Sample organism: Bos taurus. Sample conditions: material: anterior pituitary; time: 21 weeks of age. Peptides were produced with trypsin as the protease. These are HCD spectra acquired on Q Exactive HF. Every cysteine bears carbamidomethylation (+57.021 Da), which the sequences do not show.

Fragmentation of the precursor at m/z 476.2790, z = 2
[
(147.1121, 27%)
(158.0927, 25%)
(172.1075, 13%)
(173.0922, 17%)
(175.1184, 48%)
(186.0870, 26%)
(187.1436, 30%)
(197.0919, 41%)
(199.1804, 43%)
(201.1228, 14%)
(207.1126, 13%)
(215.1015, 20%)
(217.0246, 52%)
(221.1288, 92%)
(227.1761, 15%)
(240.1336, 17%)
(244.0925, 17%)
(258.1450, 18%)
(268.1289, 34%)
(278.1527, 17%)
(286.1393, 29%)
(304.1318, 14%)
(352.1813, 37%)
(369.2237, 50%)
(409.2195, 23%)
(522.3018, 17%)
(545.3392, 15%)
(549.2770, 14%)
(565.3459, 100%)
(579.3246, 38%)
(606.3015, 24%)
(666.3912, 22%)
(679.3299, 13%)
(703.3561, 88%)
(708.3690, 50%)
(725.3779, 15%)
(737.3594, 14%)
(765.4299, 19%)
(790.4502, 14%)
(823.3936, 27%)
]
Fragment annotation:
y6-NH3: 708.37
a2: 199.18
y1: 147.11
b2: 227.18
y6: 725.38
Candidate sequences:
- LLVTYQSK: more likely than not
Observed mass: 950.543 Da